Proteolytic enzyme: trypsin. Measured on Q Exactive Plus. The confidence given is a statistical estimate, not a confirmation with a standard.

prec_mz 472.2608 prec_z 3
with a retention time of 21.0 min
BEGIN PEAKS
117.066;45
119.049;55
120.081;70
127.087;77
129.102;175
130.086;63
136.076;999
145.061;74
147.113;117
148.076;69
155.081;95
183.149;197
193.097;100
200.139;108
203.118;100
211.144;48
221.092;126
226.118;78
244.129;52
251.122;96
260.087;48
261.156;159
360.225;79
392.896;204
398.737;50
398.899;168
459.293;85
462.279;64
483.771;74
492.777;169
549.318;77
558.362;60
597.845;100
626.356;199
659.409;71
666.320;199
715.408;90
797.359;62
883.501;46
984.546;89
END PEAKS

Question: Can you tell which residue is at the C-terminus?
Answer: K, that is, lysine.

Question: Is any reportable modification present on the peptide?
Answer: Modifications to report: none.

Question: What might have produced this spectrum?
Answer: YGPITSHTVVVNK (confidence 0.99)

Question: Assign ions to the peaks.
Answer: y1 +K (147.113); y2 +N (261.156); y3 +V (360.225); y4 +V (459.293); y5 +V (558.362); y6 +T (659.409); y7^2 +H (398.737); y8 +S (883.501); y9 +T (984.546); y9^2 (492.777); y10^2 +I (549.318); y11^2 +P (597.845); y11^3 (398.899); y12^2 +G (626.356); b2 +YG (221.092); y1-H2O (129.102); y1-NH3 (130.086); y2-NH3 (244.129); y9-H2O^2 (483.771); a2 (193.097); GP-CO internal (127.087); GP internal (155.081); PI-CO internal (183.149); PI internal (211.144); imm Y (136.076)